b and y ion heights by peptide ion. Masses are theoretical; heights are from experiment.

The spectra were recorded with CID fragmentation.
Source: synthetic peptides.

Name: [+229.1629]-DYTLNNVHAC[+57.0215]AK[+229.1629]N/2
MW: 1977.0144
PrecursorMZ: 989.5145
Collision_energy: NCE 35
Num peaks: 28
345.20 18 b(1)
490.32 5 y(2)
508.26 11 b(2)
561.36 7 y(3)
571.80 1 y(8)(2+)
609.31 16 b(3)
685.36 2 y(10)(2+)
709.34 3 b(10)(2+)
721.39 18 y(4)
722.39 20 b(4)
744.86 2 b(11)(2+)
792.42 29 y(5)
817.42 20 y(12)(2+)
836.44 20 b(5)
923.49 100 b(12)(2+)
929.48 47 y(6)
950.48 36 b(6)
1028.55 11 y(7)
1049.55 52 b(7)
1142.59 14 y(8)
1186.61 29 b(8)
1256.64 17 y(9)
1257.64 22 b(9)
1369.72 6 y(10)
1417.67 5 b(10)
1470.77 6 y(11)
1488.71 9 b(11)
1633.83 15 y(12)

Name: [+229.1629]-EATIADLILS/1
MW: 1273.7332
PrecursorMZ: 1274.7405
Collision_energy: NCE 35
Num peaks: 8
430.25 2 b(2)
531.30 5 b(3)
644.38 8 b(4)
715.42 9 b(5)
830.45 47 b(6)
943.53 56 b(7)
1056.61 100 b(8)
1169.70 83 b(9)

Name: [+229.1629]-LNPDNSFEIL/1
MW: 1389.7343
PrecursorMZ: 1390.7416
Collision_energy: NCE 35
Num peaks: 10
457.30 9 b(2)
554.35 2 b(3)
669.38 27 b(4)
783.42 10 b(5)
870.45 10 b(6)
934.45 5 y(8)
1017.52 21 b(7)
1048.49 3 y(9)
1146.56 72 b(8)
1259.65 100 b(9)

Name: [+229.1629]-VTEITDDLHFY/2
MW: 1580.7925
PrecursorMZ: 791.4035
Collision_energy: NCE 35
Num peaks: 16
329.24 4 b(1)
430.29 2 b(2)
466.21 7 y(3)
559.33 5 b(3)
579.29 11 y(4)
627.29 100 y(10)(2+)
672.41 6 b(4)
694.32 4 y(5)
700.87 41 b(10)(2+)
773.46 3 b(5)
888.49 12 b(6)
910.39 2 y(7)
1003.51 47 b(7)
1023.48 1 y(8)
1116.60 63 b(8)
1253.66 4 b(9)